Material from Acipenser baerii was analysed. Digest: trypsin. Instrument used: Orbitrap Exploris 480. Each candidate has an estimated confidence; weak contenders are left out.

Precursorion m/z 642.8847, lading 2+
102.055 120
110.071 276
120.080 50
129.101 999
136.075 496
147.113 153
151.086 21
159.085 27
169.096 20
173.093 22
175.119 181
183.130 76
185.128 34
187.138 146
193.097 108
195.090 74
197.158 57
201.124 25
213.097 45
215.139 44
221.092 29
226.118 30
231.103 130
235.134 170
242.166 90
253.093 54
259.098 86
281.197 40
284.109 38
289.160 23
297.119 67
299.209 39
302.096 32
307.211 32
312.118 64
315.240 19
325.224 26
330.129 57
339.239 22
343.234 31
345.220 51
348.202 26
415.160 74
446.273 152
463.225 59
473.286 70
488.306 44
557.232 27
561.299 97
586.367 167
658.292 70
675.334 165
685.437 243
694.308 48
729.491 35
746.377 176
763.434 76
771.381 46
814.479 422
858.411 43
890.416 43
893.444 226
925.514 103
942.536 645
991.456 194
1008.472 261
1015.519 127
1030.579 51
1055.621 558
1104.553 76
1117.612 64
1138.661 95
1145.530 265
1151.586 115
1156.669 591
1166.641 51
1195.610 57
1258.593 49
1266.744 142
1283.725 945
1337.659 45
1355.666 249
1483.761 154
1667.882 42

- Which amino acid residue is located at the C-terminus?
  Arginine, symbol R.

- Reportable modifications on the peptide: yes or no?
  None to report.

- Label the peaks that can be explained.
  175.119  y1 +R
473.286  y4 +QAV
586.367  y5 +L
685.437  y6 +V
814.479  y7 +E
942.536  y8 +Q
1055.621  y9 +I
1156.669  y10 +T
343.234  b3 +KTI
925.514  y8-NH3
1138.661  y10-H2O
325.224  b3-H2O
315.240  a3
102.055  immonium E

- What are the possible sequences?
  KTIQEVLQAVR
Confidence in the match: very high, 99%

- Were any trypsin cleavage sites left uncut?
  Missed after K1; count 1.

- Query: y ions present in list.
  y1, y4, y5, y6, y7, y8, y9 and y10.